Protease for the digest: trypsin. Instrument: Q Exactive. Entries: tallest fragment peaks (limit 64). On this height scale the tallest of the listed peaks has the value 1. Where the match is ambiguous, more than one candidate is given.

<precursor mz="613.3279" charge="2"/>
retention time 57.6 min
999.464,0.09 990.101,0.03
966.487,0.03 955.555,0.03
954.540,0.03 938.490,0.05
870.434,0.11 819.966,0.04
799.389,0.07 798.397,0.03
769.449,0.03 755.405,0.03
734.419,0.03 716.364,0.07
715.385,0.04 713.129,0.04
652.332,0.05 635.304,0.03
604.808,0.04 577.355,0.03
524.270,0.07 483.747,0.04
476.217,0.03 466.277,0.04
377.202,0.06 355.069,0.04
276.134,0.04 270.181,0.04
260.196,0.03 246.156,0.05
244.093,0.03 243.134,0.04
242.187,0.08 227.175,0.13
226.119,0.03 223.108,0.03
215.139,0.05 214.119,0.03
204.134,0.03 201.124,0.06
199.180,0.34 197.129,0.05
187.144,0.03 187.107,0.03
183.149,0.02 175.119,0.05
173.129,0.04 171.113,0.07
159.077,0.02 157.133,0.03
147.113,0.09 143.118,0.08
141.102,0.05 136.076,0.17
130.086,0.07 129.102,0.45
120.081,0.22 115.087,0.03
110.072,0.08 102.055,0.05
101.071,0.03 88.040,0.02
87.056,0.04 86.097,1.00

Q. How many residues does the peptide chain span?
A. Peptide length = 10 residues.

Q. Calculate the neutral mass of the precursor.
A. 1224.641 Da, which is the difference m/z − 1.00728 multiplied by 2.

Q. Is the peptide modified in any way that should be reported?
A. No.

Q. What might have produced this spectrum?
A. LLEAFQFTEK
Confidence: high, 99%

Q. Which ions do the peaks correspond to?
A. 147.11 = y(1) +K, 377.20 = y(3) +TE, 524.27 = y(4) +F, 652.33 = y(5) +Q, 799.39 = y(6) +F, 870.43 = y(7) +A, 227.18 = b(2) +LL, 129.10 = y(1)-H2O, 130.09 = y(1)-NH3, 635.30 = y(5)-NH3, 199.18 = a(2), 604.81 = p-NH3(2+), 215.14 = internal-LE-CO, 243.13 = internal-LE, 276.13 = internal-FQ, 476.22 = internal-EAFQ, 86.10 = Imm-L/I, 101.07 = Imm-Q, 102.06 = Imm-E, 120.08 = Imm-F

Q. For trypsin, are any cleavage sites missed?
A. No.